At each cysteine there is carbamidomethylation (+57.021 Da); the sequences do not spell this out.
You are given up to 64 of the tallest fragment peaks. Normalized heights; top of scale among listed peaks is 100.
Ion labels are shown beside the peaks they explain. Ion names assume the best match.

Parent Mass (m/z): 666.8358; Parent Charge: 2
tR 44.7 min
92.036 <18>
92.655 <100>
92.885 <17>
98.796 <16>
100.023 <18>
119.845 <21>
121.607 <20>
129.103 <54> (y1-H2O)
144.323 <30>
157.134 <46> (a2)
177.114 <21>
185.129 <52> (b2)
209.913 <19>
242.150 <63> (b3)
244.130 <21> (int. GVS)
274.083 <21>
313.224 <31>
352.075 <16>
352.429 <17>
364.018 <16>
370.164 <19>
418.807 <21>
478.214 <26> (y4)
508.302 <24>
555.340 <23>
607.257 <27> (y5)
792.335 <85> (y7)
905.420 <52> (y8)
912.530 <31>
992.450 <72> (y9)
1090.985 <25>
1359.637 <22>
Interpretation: LAGVSLGQEEDSK (0.99)
Matched intensity: 48%; From protein: Ubiquitin-conjugating enzyme E2 variant 3-like (uevld, A0A671XVE8); Organism: Sparus aurata; Neutral mass: 1331.657 Da; Residues whose order the peaks leave open: L1-A2, G7-Q8, E10-K13

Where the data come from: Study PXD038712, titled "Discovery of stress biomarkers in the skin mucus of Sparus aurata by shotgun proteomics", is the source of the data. This one is from Sparus aurata. Conditions of this sample: material: skin mucus; treatment: hypoxia. The digesting enzyme was trypsin. The mass spectrometer was Q Exactive.